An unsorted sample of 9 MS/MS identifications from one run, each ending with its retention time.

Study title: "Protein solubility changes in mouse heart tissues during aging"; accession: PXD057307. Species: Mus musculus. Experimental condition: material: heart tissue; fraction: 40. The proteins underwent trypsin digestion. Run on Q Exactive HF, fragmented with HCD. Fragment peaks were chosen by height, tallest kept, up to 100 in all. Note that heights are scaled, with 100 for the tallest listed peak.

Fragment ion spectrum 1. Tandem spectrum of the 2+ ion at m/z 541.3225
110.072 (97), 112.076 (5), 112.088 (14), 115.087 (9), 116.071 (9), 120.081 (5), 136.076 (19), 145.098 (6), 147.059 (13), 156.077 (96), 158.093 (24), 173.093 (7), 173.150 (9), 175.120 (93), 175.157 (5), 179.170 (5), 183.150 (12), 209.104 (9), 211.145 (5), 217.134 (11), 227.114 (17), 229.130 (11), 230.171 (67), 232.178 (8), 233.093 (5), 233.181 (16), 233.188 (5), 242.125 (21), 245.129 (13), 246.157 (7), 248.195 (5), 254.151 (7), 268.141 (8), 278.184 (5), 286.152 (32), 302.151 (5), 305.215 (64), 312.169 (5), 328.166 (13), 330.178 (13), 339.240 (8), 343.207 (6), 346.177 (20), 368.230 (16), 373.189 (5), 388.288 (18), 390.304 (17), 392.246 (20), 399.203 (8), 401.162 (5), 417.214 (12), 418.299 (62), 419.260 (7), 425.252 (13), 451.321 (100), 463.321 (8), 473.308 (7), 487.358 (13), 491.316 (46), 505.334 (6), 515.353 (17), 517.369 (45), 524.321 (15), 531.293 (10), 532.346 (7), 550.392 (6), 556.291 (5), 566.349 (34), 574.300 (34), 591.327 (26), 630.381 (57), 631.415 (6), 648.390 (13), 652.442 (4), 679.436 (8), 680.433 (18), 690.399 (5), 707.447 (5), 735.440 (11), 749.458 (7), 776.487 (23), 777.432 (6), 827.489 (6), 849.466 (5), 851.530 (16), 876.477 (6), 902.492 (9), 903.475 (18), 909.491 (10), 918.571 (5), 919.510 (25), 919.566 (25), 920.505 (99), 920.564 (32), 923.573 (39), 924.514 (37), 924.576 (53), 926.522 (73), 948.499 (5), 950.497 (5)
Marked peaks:
mz,ion
175.120,y1 +R
246.157,y2 +A
591.327,y5 +PFT
690.399,y6 +V
392.246,b1 +(tmtpro)-S
491.316,b2 +V
735.440,b4 +PF
158.093,y1-17
229.130,y2-17
330.178,y3-17
574.300,y5-17
473.308,b2-18
463.321,a2
707.447,a4
112.088,imm R-17
120.081,imm F
305.215,intact tag
Assignment: (tmtpro)-SVPFTAR
Match probability: 90%
Not ruled out: none
Recorded at 28.2 min

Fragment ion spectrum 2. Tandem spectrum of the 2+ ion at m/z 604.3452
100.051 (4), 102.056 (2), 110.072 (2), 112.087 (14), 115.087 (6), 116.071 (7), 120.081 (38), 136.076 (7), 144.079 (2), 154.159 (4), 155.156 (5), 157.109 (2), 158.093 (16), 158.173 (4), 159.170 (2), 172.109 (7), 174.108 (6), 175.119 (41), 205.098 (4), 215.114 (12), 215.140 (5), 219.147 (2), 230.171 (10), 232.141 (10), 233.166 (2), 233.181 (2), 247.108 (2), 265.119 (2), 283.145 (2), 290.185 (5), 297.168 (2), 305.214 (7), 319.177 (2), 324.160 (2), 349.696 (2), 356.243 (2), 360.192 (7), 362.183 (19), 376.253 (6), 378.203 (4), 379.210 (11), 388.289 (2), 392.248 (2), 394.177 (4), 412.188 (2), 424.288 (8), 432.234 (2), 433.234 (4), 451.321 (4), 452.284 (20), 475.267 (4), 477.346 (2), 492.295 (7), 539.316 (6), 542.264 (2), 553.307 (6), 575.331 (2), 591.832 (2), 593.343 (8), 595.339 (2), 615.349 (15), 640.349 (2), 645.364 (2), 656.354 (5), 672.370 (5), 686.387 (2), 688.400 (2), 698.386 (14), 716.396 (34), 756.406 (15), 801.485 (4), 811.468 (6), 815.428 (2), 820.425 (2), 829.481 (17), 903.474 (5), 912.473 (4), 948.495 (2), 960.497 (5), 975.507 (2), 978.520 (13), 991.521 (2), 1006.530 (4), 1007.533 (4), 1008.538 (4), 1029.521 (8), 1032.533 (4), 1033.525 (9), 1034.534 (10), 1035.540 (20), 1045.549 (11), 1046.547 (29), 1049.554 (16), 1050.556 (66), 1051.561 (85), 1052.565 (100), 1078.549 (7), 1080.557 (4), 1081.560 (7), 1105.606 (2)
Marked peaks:
mz,ion
175.119,y1 +R
232.141,y2 +G
379.210,y3 +F
492.295,y4 +L
593.343,y5 +T
756.406,y6 +Y
452.284,b1 +(tmtpro)-F
615.349,b2 +Y
716.396,b3 +T
829.481,b4 +L
157.109,y1-18
158.093,y1-17
215.114,y2-17
362.183,y3-17
475.267,y4-17
575.331,y5-18
698.386,b3-18
811.468,b4-18
424.288,a1
688.400,a3
801.485,a4
595.339,prec-18(2+)
360.192,int YTL-18
378.203,int YTL
112.087,imm R-17
120.081,imm F
136.076,imm Y
305.214,intact tag
Assignment: (tmtpro)-FYTLFGR
Match probability: 99%
Not ruled out: none
Recorded at 76.6 min

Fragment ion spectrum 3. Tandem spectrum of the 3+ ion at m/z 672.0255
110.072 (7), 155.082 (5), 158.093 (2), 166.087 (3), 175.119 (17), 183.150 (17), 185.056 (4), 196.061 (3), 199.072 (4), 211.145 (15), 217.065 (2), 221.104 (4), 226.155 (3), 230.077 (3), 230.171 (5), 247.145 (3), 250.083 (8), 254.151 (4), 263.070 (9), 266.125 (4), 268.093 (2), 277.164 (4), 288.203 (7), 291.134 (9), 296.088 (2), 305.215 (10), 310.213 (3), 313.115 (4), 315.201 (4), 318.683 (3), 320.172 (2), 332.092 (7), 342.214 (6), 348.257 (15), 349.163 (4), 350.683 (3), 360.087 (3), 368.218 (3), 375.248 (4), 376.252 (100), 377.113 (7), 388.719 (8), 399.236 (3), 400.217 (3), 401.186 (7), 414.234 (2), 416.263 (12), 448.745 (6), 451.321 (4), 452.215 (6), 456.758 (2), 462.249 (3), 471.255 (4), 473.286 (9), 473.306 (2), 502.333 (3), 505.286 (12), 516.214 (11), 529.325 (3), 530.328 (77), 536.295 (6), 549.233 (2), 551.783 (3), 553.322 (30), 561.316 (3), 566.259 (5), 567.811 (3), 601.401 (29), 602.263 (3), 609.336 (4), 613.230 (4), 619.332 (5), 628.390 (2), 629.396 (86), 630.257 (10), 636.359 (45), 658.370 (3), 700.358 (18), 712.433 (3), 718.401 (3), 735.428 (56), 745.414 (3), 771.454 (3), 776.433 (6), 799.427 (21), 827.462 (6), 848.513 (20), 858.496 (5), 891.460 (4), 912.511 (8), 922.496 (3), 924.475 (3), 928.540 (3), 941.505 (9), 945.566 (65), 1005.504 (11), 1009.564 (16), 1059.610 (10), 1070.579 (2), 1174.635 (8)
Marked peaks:
mz,ion
175.119,y1 +R
288.203,y2 +L
416.263,y3 +Q
553.322,y4 +H
277.164,y4(2+)
700.358,y5 +M(ox)
350.683,y5(2+)
799.427,y6 +V
400.217,y6(2+)
912.511,y7 +L
456.758,y7(2+)
1009.564,y8 +P
505.286,y8(2+)
376.252,b1 +(tmtpro)-A
473.306,b2 +P
530.328,b3 +G
629.396,b4 +V
776.433,b5 +M(ox)
891.460,b6 +D
1005.504,b7 +N
158.093,y1-17
399.236,y3-17
536.295,y4-17
636.359,y5-64
318.683,y5-64(2+)
735.428,y6-64
368.218,y6-64(2+)
848.513,y7-64
945.566,y8-64
473.286,y8-64(2+)
1059.610,y9-64
1174.635,y10-64
712.433,b5-64
827.462,b6-64
941.505,b7-64
348.257,a1
502.333,a3
601.401,a4
155.082,int PG
183.150,int PL-28
211.145,int PL
230.077,int DN
254.151,int PGV
263.070,int M(ox)D
266.125,int HQ
310.213,int PLV
377.113,int M(ox)DN
401.186,int PGVM(ox)
516.214,int PGVM(ox)D
630.257,int PGVM(ox)DN
110.072,imm H
305.215,intact tag
Assignment: (tmtpro)-APGVM(ox)DNPLVM(ox)HQLR
Match probability: 99%
Not ruled out: none
Recorded at 44.8 min

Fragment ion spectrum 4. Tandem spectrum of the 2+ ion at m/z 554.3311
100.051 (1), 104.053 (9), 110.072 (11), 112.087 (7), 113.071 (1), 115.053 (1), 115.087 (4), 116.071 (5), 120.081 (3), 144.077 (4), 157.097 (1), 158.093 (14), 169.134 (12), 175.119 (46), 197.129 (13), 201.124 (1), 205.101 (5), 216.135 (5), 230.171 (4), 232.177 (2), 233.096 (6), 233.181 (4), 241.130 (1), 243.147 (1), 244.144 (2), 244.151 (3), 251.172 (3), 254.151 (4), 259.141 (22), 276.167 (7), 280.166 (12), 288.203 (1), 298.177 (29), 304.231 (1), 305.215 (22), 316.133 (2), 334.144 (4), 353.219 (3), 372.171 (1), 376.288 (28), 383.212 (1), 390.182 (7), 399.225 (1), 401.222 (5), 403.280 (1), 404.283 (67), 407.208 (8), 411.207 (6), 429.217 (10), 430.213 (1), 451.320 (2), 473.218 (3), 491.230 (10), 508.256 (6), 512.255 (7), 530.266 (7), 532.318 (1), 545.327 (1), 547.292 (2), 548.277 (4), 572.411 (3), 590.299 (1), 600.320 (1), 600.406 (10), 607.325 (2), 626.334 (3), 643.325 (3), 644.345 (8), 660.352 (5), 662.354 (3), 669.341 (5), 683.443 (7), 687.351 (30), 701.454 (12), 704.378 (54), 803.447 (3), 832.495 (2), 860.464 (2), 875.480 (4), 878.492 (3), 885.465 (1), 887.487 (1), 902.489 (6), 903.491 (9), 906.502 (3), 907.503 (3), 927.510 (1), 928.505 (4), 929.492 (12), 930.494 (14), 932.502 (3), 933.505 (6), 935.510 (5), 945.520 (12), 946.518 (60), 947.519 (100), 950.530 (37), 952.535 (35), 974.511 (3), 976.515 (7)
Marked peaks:
mz,ion
175.119,y1 +R
276.167,y2 +T
407.208,y3 +M
508.256,y4 +T
607.325,y5 +V
704.378,y6 +P
404.283,b1 +(tmtpro)-V
600.406,b3 +PV
701.454,b4 +T
832.495,b5 +M
158.093,y1-17
259.141,y2-17
390.182,y3-17
491.230,y4-17
590.299,y5-17
687.351,y6-17
683.443,b4-18
376.288,a1
572.411,a3
545.327,prec-18(2+)
280.166,int PVT-18
298.177,int PVT
316.133,int TMT-18
334.144,int TMT
429.217,int PVTM
530.266,int PVTMT
104.053,imm M
112.087,imm R-17
305.215,intact tag
Assignment: (tmtpro)-VPVTMTR
Match probability: 99%
Not ruled out: none
Recorded at 30.2 min

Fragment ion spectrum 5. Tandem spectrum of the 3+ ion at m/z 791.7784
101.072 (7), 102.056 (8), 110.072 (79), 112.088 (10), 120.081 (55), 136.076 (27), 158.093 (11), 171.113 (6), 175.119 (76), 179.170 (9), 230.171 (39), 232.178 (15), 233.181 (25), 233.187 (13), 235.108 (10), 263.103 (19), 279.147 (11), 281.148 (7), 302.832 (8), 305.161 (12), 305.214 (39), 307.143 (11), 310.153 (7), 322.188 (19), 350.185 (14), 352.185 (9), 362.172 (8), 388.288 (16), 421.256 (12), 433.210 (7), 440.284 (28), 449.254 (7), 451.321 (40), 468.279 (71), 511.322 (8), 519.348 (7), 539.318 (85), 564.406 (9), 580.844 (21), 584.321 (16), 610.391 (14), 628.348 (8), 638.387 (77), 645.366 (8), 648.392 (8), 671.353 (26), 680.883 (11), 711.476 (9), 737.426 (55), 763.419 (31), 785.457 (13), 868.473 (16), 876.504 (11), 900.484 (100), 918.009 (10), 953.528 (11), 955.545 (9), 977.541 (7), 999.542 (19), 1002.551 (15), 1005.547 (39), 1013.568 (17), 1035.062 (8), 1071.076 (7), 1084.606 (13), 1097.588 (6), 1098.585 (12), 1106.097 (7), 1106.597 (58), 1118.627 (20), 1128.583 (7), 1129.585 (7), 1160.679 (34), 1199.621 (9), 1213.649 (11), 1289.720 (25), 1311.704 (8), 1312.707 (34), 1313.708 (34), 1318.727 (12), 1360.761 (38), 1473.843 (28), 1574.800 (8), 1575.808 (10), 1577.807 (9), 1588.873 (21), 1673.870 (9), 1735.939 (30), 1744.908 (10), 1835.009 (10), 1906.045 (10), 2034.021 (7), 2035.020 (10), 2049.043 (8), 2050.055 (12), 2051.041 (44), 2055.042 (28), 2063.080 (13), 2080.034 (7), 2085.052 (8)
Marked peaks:
mz,ion
175.119,y1 +R
322.188,y2 +F
421.256,y3 +V
584.321,y4 +Y
671.353,y5 +S
1160.679,y7 +GK(tmtpro)
580.844,y7(2+)
1289.720,y8 +E
645.366,y8(2+)
1360.761,y9 +A
680.883,y9(2+)
1473.843,y10 +L
737.426,y10(2+)
1588.873,y11 +D
1735.939,y12 +F
868.473,y12(2+)
1835.009,y13 +V
918.009,y13(2+)
1906.045,y14 +A
953.528,y14(2+)
468.279,b1 +(tmtpro)-Y
539.318,b2 +A
638.387,b3 +V
785.457,b4 +F
900.484,b5 +D
1013.568,b6 +L
1084.606,b7 +A
1213.649,b8 +E
158.093,y1-17
305.161,y2-17
440.284,a1
511.322,a2
610.391,a3
171.113,int AV
235.108,int FD-28
263.103,int FD
362.172,int VFD
433.210,int AVFD
102.056,imm E
112.088,imm R-17
120.081,imm F
136.076,imm Y
305.214,intact tag
Assignment: (tmtpro)-YAVFDLAEGK(tmtpro)SYVFR
Match probability: 99%
Not ruled out: none
Recorded at 90.0 min

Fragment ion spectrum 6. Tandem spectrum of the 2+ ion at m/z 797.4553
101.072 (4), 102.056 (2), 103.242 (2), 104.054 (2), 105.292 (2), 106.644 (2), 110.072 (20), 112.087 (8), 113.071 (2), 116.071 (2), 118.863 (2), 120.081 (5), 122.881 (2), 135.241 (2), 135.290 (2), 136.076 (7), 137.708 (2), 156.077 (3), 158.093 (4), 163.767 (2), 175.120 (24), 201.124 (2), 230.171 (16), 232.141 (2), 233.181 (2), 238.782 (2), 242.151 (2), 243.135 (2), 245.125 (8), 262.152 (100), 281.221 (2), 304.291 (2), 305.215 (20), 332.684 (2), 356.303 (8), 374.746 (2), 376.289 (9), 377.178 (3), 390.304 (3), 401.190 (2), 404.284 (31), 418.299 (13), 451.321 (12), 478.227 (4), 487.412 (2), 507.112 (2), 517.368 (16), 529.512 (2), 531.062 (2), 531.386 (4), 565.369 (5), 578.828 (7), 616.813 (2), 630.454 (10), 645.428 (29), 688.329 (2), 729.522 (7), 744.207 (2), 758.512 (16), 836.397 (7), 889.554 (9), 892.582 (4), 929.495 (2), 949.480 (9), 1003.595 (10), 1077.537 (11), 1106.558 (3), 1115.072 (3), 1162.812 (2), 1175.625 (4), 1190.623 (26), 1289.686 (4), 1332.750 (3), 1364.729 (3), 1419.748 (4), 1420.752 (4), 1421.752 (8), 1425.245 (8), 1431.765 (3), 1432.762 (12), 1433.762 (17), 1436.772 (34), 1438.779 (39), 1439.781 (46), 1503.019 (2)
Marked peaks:
mz,ion
175.120,y1 +R
262.152,y2 +S
377.178,y3 +D
478.227,y4 +T
836.397,y7 +MNL
949.480,y8 +L
1077.537,y9 +Q
1190.623,y10 +L
404.284,b1 +(tmtpro)-V
517.368,b2 +L
645.428,b3 +Q
758.512,b4 +L
889.554,b5 +M
1003.595,b6 +N
1332.750,b9 +LTD
158.093,y1-17
245.125,y2-17
688.329,y6-17
376.289,a1
242.151,int LQ
101.072,imm Q
104.054,imm M
112.087,imm R-17
305.215,intact tag
Assignment: (tmtpro)-VLQLMNLTDSR
Match probability: 99%
Not ruled out: none
Recorded at 83.7 min

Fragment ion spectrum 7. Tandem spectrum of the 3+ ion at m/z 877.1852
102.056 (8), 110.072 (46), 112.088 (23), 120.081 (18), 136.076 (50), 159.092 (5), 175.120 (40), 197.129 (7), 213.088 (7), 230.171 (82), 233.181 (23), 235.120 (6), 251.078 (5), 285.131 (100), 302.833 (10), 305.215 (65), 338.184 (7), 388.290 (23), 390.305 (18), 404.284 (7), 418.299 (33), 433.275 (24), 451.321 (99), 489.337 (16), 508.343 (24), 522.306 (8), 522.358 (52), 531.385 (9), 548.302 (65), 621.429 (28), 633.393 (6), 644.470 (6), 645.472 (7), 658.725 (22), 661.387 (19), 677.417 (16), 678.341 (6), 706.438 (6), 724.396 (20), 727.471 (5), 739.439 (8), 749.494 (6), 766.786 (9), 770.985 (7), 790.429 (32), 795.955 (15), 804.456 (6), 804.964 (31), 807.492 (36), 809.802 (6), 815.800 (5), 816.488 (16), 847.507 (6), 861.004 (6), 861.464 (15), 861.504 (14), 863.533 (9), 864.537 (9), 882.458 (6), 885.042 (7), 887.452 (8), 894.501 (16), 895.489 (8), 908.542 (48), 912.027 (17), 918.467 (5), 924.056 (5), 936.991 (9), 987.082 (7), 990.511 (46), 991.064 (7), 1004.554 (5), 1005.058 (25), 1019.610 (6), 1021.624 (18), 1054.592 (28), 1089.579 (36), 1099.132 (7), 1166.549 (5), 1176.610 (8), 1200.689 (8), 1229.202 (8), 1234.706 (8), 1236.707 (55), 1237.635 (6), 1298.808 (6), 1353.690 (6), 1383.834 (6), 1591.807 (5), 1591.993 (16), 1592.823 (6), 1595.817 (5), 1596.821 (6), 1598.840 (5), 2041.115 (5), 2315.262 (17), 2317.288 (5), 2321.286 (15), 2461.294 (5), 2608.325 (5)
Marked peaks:
mz,ion
451.321,y1 +K(tmtpro)
522.358,y2 +A
621.429,y3 +V
807.492,y5 +GE
908.542,y6 +T
1021.624,y7 +L
727.471,y8(2+) +K(tmtpro)
770.985,y9(2+) +S
885.042,y11(2+) +EV
1099.132,y15(2+)
433.275,b1 +(tmtpro)-Q
548.302,b2 +D
661.387,b3 +L
790.429,b4 +E
861.464,b5 +A
990.511,b6 +E
1089.579,b7 +V
1176.610,b8 +S
804.964,b9(2+) +K(tmtpro)
861.504,b10(2+) +L
912.027,b11(2+) +T
1005.058,b13(2+) +GE
1054.592,b14(2+) +V
795.955,b9-18(2+)
633.393,a3
102.056,imm E
305.215,intact tag
Assignment: (tmtpro)-QDLEAEVSK(tmtpro)LTGEVAK(tmtpro)
Match probability: 99%
Not ruled out: none
Recorded at 84.7 min

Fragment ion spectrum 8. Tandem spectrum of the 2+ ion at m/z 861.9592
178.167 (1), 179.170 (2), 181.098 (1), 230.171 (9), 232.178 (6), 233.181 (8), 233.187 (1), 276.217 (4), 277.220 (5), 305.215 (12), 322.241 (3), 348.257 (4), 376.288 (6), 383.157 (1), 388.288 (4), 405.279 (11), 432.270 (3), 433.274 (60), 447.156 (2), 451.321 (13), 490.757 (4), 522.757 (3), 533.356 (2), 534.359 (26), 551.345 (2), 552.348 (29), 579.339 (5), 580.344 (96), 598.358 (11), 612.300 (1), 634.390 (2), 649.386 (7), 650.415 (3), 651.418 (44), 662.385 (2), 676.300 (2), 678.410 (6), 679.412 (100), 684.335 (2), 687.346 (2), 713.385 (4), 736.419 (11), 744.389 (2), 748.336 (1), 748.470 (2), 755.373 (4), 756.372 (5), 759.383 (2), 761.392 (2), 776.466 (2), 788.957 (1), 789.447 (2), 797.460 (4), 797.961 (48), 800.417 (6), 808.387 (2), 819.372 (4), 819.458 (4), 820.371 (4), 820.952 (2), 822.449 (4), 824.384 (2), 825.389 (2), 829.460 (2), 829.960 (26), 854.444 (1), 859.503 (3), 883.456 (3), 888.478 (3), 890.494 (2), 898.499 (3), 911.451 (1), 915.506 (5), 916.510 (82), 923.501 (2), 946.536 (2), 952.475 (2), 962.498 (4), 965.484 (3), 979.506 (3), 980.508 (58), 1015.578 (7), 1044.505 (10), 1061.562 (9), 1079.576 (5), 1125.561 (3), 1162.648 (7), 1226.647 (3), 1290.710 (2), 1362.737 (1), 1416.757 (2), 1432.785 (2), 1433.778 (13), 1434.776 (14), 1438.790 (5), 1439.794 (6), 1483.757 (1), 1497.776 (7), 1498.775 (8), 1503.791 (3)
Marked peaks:
mz,ion
451.321,y1 +K(tmtpro)
598.358,y2 +M(ox)
713.385,y3 +D
800.417,y4 +S
1044.505,y6 +PM(ox)
522.757,y6(2+)
433.274,b1 +(tmtpro)-Q
580.344,b2 +F
679.412,b3 +V
776.466,b4 +P
923.501,b5 +M(ox)
1125.561,b7 +SD
534.359,y2-64
649.386,y3-64
736.419,y4-64
883.456,y5-64
980.508,y6-64
490.757,y6-64(2+)
1079.576,y7-64
1226.647,y8-64
662.385,b3-17
859.503,b5-64
946.536,b6-64
1061.562,b7-64
405.279,a1
552.348,a2
651.418,a3
748.470,a4
829.960,prec-64(2+)
447.156,int PM(ox)SD
305.215,intact tag
Assignment: (tmtpro)-QFVPM(ox)SDM(ox)K(tmtpro)
Match probability: 99%
Not ruled out: none
Recorded at 33.3 min

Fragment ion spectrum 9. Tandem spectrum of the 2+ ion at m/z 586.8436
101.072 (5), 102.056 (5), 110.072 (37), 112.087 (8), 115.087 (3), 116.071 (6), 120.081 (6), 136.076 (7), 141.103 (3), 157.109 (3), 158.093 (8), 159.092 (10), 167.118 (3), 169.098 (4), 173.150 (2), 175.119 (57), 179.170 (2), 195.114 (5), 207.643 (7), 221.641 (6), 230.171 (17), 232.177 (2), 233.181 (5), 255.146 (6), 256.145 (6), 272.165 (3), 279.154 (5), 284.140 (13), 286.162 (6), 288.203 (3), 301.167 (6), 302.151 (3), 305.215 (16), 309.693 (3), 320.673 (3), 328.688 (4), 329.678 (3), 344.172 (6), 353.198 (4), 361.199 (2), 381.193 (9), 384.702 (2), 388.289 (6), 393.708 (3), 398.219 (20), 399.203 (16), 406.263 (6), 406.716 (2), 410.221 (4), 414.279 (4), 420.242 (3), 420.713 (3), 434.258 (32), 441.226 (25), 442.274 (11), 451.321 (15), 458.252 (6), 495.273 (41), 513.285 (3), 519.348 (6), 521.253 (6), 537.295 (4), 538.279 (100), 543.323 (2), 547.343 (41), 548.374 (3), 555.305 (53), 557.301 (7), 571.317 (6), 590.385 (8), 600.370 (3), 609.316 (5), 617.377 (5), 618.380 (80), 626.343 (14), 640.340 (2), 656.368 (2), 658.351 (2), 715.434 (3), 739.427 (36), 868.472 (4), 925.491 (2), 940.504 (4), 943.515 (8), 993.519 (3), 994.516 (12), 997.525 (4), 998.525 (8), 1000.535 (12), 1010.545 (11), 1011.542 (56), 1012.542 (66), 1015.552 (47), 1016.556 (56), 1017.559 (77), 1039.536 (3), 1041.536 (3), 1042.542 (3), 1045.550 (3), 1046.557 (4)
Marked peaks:
mz,ion
175.119,y1 +R
361.199,y2 +W
458.252,y3 +P
555.305,y4 +P
626.343,y5 +A
739.427,y6 +L
434.258,b1 +(tmtpro)-E
547.343,b2 +L
618.380,b3 +A
715.434,b4 +P
157.109,y1-18
158.093,y1-17
344.172,y2-17
441.226,y3-17
537.295,y4-18
538.279,y4-17
609.316,y5-17
600.370,b3-18
406.263,a1
519.348,a2
590.385,a3
381.193,int PPW
102.056,imm E
112.087,imm R-17
159.092,imm W
305.215,intact tag
Assignment: (tmtpro)-ELAPPWR
Match probability: 99%
Not ruled out: none
Recorded at 47.9 min